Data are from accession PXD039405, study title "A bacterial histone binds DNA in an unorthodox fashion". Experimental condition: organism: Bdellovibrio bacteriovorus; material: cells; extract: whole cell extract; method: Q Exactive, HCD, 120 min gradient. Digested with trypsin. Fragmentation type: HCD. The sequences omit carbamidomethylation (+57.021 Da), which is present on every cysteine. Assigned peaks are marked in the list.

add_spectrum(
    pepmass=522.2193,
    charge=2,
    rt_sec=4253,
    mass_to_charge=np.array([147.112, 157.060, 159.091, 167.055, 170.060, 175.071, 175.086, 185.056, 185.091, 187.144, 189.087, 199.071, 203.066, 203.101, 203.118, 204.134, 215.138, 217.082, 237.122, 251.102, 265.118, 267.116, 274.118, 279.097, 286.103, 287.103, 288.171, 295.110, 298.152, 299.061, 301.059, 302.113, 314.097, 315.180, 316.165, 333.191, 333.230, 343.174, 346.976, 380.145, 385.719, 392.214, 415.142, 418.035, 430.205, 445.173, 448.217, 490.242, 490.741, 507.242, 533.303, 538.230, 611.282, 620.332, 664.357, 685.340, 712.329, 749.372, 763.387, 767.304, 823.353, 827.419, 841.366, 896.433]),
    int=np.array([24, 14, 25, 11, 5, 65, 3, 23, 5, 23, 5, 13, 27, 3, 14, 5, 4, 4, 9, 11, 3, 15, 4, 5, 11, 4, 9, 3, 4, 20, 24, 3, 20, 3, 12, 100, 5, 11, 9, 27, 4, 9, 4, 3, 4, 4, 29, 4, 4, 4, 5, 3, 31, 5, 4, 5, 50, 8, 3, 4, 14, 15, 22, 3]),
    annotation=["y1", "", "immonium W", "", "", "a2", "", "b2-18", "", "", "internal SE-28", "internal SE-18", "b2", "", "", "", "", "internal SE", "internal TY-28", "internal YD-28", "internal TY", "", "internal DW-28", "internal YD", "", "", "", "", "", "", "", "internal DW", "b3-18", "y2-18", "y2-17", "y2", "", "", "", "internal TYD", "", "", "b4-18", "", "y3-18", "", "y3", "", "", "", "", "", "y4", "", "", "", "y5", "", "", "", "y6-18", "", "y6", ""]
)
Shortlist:
1. DSETYDWK 0.99
Modified residues: none; Molecular formula: C46H62N10O18; Calculated monoisotopic mass: 1042.4244 Da; Precursor mass error: -0.3 ppm